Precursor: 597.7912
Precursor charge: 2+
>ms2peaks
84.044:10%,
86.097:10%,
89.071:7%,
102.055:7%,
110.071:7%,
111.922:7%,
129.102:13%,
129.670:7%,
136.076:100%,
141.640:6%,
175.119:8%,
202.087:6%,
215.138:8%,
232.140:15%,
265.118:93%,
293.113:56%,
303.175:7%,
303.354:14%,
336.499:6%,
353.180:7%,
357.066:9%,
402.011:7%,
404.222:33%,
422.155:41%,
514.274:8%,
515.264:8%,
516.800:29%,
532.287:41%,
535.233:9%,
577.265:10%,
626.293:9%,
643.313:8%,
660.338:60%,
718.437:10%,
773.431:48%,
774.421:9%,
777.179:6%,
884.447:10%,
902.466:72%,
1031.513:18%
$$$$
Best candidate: Q(+0.98)YQ(+0.98)IENKNR (leaning); or YQ(+0.98)Q(+0.98)IENKNR (doubtful)
The peaks leave doubt about the order of one residue pair.
Observed mass: 1193.568 Da
Labelled peaks (first sequence): immonium Y (136.08) | a2 (265.12) | y7 (902.47) | y5 (660.34) | b2 (293.11) | y6 (773.43) | b3 (422.16) | immonium E-H2O (84.04) | y7-H2O (884.45) | immonium L/I (86.10) | b4 (535.23) | y5-NH3 (643.31) | y4-NH3 (514.27) | y1 (175.12) | a1 (102.06)

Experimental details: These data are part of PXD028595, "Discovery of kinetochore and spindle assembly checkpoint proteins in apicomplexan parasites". Source organism: Plasmodium berghei anka. Conditions of this sample: strain: ANKA; extract: immunoprecipitation (on-bead digest). Data were collected on Q Exactive HF.